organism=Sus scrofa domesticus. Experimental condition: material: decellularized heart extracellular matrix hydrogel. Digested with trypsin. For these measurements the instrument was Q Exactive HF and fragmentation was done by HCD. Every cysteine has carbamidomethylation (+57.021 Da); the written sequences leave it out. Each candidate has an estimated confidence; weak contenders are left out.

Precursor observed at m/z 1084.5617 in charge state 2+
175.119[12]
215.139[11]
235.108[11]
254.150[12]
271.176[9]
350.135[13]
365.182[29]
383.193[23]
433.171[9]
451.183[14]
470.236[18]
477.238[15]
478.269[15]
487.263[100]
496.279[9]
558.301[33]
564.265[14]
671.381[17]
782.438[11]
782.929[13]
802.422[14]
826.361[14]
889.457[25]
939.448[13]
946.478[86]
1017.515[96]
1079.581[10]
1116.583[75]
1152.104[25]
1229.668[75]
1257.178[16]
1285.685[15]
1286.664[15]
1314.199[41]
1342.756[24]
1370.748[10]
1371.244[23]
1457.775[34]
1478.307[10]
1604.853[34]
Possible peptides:
1. YADTLFDILVAGSMLAPGGTR | very high
Modified residues: none | Elemental formula: C97H154N24O30S | Monoisotopic mass: 2167.0983 Da | Explained intensity: 73% | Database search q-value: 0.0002 | Organism: Sus scrofa | Residues the ladder does not order: Y1-A2, P17-T20
Peaks accounted for:
175.12: y1
215.14: internal TL
235.11: b2
350.14: b3
433.17: b4-H2O
451.18: b4
470.24: y5-NH3
477.24: internal DTLF
487.26: y5
558.30: y6
564.27: b5
671.38: y7
802.42: y8
826.36: b7
889.46: y9
939.45: b8
946.48: y10
1017.52: y11
1116.58: y12
1229.67: y13
1342.76: y14
1457.78: y15
1604.85: y16